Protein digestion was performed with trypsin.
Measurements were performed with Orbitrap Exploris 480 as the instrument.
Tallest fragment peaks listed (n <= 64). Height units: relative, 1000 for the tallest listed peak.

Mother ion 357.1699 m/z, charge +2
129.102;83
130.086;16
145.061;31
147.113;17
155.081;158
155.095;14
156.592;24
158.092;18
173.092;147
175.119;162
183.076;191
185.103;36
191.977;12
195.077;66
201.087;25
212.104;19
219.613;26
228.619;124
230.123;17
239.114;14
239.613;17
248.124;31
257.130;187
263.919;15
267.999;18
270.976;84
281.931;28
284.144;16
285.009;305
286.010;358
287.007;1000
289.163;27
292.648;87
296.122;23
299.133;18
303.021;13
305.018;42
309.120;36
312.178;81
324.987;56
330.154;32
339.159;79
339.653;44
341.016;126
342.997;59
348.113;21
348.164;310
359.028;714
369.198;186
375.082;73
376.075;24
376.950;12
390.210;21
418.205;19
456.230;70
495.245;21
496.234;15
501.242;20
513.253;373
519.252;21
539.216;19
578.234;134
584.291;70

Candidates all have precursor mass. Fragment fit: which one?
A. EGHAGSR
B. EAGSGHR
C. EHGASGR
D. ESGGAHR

Choice B, EAGSGHR. The b and y ion matches total 5 for A, 11 for B, 5 for C and 5 for D.

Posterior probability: 0.99
Matched peaks: y(1) at 175.119; y(2) at 312.178; y(3) at 369.198; y(4) at 456.230; y(4)^2+ at 228.619; y(5) at 513.253; y(5)^2+ at 257.130; y(6) at 584.291; y(6)^2+ at 292.648; b(2) at 201.087; b(6) at 539.216; y(1)-17 at 158.092; y(4)-18^2+ at 219.613; y(5)-18 at 495.245; y(5)-18^2+ at 248.124; b(2)-18 at 183.076; a(2) at 173.092; parent-18^2+ at 348.164